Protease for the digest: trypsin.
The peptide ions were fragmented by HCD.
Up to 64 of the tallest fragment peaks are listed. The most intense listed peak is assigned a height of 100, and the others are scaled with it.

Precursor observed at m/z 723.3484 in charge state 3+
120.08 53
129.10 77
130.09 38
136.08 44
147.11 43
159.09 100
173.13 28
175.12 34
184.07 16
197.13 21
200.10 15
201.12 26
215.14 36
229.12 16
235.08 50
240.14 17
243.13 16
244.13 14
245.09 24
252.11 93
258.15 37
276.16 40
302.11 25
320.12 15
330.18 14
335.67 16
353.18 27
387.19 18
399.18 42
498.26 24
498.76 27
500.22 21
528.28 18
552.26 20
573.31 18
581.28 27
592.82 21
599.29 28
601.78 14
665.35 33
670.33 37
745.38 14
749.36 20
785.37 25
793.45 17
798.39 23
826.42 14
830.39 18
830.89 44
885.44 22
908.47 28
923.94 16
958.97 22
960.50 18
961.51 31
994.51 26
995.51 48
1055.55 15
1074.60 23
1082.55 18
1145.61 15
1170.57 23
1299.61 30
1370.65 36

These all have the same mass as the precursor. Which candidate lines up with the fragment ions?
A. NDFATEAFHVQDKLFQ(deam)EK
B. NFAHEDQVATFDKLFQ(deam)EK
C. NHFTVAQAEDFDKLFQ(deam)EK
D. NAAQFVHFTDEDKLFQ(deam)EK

Answer: C

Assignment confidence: 0.99
Peak assignments: 147.11 = y1; 276.16 = y2; 552.26 = y4; 665.35 = y5; 793.45 = y6; 908.47 = y7; 1055.55 = y8; 528.28 = y8++; 1170.57 = y9; 1299.61 = y10; 1370.65 = y11; 785.37 = y13++; 885.44 = y15++; 958.97 = y16++; 252.11 = b2; 399.18 = b3; 500.22 = b4; 599.29 = b5; 670.33 = b6; 335.67 = b6++; 798.39 = b7; 129.10 = y1-H2O; 130.09 = y1-NH3; 258.15 = y2-H2O; 387.19 = y3-H2O; 235.08 = b2-NH3; 581.28 = b5-H2O; 173.13 = internal TV-CO; 200.10 = internal AQ; 201.12 = internal TV; 244.13 = internal DK; 120.08 = imm F